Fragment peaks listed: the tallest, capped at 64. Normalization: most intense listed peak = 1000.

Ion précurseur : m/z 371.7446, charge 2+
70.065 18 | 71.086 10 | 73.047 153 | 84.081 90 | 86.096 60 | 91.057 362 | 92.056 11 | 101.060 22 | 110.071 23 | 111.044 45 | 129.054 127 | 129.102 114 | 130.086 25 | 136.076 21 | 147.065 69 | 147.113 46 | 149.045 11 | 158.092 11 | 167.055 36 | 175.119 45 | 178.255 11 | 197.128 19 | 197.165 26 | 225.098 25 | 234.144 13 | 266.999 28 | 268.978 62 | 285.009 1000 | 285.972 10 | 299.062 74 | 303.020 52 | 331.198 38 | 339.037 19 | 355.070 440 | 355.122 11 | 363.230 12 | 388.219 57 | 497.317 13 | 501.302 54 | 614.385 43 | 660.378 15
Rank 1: KLLGPSK (prob. 90%)
Formula: C34H63N9O9
Calculated mass: 741.4749 Da
Measured neutral mass: 741.475 Da
Residues whose order the peaks leave open: none
Fragment assignments:
70.065 18 "Imm-P" | 71.086 10 "?" | 73.047 153 "?" | 84.081 90 "Imm-K-NH3" | 86.096 60 "Imm-L/I" | 91.057 362 "?" | 92.056 11 "?" | 101.060 22 "?" | 110.071 23 "?" | 111.044 45 "?" | 129.054 127 "?" | 129.102 114 "y1-H2O" | 130.086 25 "y1-NH3" | 136.076 21 "?" | 147.065 69 "?" | 147.113 46 "y1" | 149.045 11 "?" | 158.092 11 "?" | 167.055 36 "?" | 175.119 45 "?" | 178.255 11 "?" | 197.128 19 "?" | 197.165 26 "?" | 225.098 25 "?" | 234.144 13 "y2" | 266.999 28 "?" | 268.978 62 "?" | 285.009 1000 "?" | 285.972 10 "?" | 299.062 74 "?" | 303.020 52 "?" | 331.198 38 "y3" | 339.037 19 "?" | 355.070 440 "?" | 355.122 11 "?" | 363.230 12 "precursor-NH3(2+)" | 388.219 57 "y4" | 497.317 13 "?" | 501.302 54 "y5" | 614.385 43 "y6" | 660.378 15 "?"

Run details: Sample conditions: organism: Saccharomyces cerevisiae. Digest: trypsin. MS2 fragmentation method: HCD.